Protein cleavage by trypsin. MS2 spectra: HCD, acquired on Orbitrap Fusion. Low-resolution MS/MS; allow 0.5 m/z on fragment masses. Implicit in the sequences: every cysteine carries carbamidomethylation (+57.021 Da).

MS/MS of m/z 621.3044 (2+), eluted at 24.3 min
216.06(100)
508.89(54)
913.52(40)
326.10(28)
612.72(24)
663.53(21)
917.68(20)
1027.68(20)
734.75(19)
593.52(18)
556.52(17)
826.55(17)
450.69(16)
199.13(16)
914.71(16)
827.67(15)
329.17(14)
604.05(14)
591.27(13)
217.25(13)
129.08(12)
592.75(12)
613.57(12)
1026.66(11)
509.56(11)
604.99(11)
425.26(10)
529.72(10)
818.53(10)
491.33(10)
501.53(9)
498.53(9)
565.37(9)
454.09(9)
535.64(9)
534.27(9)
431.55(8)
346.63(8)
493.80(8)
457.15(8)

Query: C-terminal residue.
It is lysine (K).

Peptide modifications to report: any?
No, there is none to report.

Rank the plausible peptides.
SQLSYATNTEK
Certainty: 0.99

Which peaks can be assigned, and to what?
491.33 y4; 663.53 y6; 826.55 y7; 913.52 y8; 1026.66 y9; 216.06 b2; 329.17 b3; 129.08 y1-18; 199.13 b2-17; 612.72 precursor-18^2; 914.71 y8+i

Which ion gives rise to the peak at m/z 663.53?
The ion observed at m/z 663.53 is y6. It represents the last 6 residues (ATNTEK), charge 1+.

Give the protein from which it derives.
Efflux RND transporter periplasmic adaptor subunit (KEC54_07025, A0AAX3WK98), residues 152 to 162; the same sequence is also encoded elsewhere (other genes: 2).